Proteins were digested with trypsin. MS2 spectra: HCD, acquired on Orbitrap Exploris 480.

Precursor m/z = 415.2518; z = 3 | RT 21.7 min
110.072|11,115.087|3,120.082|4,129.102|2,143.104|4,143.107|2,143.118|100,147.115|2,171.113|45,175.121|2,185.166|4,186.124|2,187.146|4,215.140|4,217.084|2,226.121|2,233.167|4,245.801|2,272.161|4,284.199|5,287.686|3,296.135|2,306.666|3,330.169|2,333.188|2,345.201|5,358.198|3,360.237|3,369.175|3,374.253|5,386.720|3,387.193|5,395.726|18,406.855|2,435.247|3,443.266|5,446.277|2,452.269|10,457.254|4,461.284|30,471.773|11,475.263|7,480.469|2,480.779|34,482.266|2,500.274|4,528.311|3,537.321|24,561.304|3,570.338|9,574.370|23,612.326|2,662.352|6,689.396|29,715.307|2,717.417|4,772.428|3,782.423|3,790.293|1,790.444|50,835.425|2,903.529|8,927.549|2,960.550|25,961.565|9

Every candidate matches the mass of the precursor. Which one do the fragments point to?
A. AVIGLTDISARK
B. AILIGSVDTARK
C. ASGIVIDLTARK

AVIGLTDISARK, listed as A. Matched b and y ions per candidate: 16 for A, 4 for B and 2 for C.

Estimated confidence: very strong
What each peak is: 147.12 [y1 +K] | 374.25 [y3 +AR] | 461.28 [y4 +S] | 574.37 [y5 +I] | 287.69 [y5^2+] | 689.40 [y6 +D] | 345.20 [y6^2+] | 790.44 [y7 +T] | 395.73 [y7^2+] | 903.53 [y8 +L] | 452.27 [y8^2+] | 960.55 [y9 +G] | 480.78 [y9^2+] | 537.32 [y10^2+ +I] | 171.11 [b2 +AV] | 284.20 [b3 +I] | 129.10 [y1-18] | 772.43 [y7-18] | 386.72 [y7-18^2+] | 471.77 [y9-18^2+] | 528.31 [y10-18^2+] | 143.12 [a2] | 187.15 [int(LT-28)] | 215.14 [int(LT)] | 217.08 [int(TD)] | 272.16 [int(GLT)] | 330.17 [int(LTD)]